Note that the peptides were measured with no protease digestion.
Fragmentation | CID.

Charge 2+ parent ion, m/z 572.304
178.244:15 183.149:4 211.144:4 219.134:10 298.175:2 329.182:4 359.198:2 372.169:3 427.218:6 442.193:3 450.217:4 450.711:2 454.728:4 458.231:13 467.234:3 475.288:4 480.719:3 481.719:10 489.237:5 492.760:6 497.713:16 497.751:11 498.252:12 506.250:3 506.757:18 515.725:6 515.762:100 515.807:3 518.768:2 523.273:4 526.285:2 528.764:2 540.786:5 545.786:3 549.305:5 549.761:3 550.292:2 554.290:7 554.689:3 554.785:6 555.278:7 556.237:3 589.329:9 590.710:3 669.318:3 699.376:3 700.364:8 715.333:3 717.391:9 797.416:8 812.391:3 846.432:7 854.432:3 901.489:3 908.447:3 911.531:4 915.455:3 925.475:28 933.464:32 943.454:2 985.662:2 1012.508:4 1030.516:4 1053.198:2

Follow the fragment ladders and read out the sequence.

Since the precursor at m/z 572.304 has charge 2+, its neutral mass is 1142.593 Da.

The y-ion series, read from the C-terminus, with a start of 19.018 (water plus a proton):
y2 219.134: +200.116 = a gap (could be L/I + S, or T + V, in either order)
y 475.288: +256.154 = a gap (could be K + Q, in either order)
y 589.329: +114.041 = N
y 717.391: +128.062 = Q
y 846.432: +129.041 = E
y 933.464: +87.032 = S
y 1030.516: +97.052 = P
Subtract the last y ion from the whole peptide (MH+): 113.08 = L/I

Here is the b series, read from the N-terminus and starting from a proton (1.007):
b2 211.144: +210.137 = a gap (could be L/I + P, in either order)
b3 298.175: +87.031 = S
b4 427.218: +129.043 = E
b5 555.278: +128.060 = Q
b6 669.318: +114.040 = N
b7 797.416: +128.098 = K
b8 854.432: +57.016 = G
b9 925.475: +71.043 = A
b10 1012.508: +87.033 = S
Step from the final b ion to the whole peptide (MH+ - H2O): 113.08 = L/I

Sequence matched: LPSEQNKGASL (theoretical mass 1142.593 Da). These steps cannot tell L from I.

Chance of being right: 99%
Fragment assignments:
m/z 183.149: a2
m/z 211.144: b2
m/z 219.134: y2
m/z 298.175: b3
m/z 329.182: y4-H2O
m/z 359.198: y7²⁺
m/z 427.218: b4
m/z 442.193: int(PSEQ)
m/z 454.728: b9-NH3²⁺
m/z 458.231: y9-H2O²⁺
m/z 467.234: y9²⁺
m/z 475.288: y5
m/z 497.751: b10-H2O²⁺
m/z 498.252: b10-H2O²⁺ iso1
m/z 506.757: b10²⁺
m/z 515.762: y10²⁺
m/z 555.278: b5
m/z 556.237: int(PSEQN)
m/z 589.329: y6
m/z 669.318: b6
m/z 699.376: y7-H2O
m/z 700.364: y7-NH3
m/z 717.391: y7
m/z 797.416: b7
m/z 846.432: y8
m/z 854.432: b8
m/z 908.447: b9-NH3
m/z 915.455: y9-H2O
m/z 925.475: b9
m/z 933.464: y9
m/z 1012.508: b10
m/z 1030.516: y10